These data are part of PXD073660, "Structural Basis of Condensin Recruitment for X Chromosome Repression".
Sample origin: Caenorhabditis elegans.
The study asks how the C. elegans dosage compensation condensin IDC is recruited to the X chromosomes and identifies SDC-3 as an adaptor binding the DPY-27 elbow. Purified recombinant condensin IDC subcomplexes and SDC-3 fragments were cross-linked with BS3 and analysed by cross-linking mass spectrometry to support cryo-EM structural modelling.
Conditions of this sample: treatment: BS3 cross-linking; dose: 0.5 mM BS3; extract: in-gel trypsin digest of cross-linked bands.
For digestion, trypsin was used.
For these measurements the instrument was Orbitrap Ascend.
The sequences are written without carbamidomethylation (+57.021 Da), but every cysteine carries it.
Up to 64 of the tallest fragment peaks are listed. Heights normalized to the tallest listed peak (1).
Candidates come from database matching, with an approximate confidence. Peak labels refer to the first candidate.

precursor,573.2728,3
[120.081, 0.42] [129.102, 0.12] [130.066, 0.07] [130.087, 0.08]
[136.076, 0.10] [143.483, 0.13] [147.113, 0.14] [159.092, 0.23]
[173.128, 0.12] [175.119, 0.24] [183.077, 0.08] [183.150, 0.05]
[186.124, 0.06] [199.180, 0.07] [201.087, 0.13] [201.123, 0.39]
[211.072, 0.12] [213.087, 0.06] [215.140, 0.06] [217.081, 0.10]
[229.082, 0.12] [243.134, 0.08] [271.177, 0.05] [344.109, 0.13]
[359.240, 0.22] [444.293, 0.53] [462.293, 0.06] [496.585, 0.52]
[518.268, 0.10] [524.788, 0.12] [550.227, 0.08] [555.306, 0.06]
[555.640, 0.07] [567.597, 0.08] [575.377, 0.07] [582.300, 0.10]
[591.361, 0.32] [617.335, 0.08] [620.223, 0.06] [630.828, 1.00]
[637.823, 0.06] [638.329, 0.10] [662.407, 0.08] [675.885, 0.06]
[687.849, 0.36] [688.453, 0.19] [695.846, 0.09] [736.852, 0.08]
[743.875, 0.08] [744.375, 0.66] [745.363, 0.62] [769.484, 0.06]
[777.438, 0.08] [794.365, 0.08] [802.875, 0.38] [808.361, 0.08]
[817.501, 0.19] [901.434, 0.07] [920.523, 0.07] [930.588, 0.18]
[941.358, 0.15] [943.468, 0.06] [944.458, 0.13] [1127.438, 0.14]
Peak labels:
- y1, 175.119
- y4, 444.293
- y5, 591.361
- y6, 777.438
- y8++, 524.788
- y9++, 582.300
- y10++, 630.828
- y11++, 687.849
- y12++, 745.363
- y13++, 802.875
- b2, 229.082
- b3, 344.109
- b8, 941.358
- b9, 1127.438
- y2-NH3, 271.177
- y12-NH3++, 736.852
- y13-NH3++, 794.365
- b2-H2O, 211.072
- a2, 201.087
- p-NH3+++, 567.597
- int PD, 213.087
- immonium F, 120.081
- immonium W, 159.092
Assignment: [Acetyl]-ADDNPDRDWFGVIR [0.70]
Observed mass: 1716.797 Da